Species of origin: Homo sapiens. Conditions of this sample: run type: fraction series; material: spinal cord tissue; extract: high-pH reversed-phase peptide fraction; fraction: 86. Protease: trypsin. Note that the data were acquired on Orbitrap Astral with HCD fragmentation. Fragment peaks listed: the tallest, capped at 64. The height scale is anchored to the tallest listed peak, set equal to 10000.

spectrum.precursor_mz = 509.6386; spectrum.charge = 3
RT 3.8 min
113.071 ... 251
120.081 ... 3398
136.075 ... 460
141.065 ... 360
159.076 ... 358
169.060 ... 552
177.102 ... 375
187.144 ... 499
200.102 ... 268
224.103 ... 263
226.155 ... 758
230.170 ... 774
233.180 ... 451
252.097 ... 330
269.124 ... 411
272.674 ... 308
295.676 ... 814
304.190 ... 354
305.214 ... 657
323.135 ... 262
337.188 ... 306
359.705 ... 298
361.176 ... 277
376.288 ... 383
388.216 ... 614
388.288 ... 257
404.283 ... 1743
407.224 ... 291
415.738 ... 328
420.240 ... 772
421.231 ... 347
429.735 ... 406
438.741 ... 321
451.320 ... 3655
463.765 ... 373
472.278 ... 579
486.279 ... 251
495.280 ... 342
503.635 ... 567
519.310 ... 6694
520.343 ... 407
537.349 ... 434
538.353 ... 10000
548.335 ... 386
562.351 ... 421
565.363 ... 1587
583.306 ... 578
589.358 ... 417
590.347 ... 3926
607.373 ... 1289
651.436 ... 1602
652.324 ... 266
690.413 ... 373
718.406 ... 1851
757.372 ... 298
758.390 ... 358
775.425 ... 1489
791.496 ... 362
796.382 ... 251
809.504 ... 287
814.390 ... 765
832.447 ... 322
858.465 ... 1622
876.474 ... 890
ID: [+304.2071]-VDAQGTLSK[+304.2071]
How sure: 0.99
Modified residues: a TMTpro tag on the N-terminus and a TMTpro tag on K9
Elemental formula: C54[13C]14H117N13[15N]4O21
Calculated mass: 1525.8961 Da
Matched intensity: 62%
Bonds covered: 8 of 8
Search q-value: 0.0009
Protein match: Myelin basic protein (MBP, P02686)
Protein positions: 278-286
Protein's organism: Homo sapiens
Observed mass: 1525.894 Da
Peak labels: y2 = 538.35; b2 = 519.31; b3 = 590.35; y1 = 451.32; b4 = 718.41; b1 = 404.28; b6-H2O = 858.47; y3 = 651.44; b5 = 775.43; b6 = 876.47; tag ion = 305.21; p-H2O^3 = 503.64; a3 = 562.35; y2-H2O = 520.34; a1 = 376.29; a4 = 690.41; y5-H2O = 791.50; int. GT-H2O = 141.07; int. GT = 159.08; y5 = 809.50; int. AQ = 200.10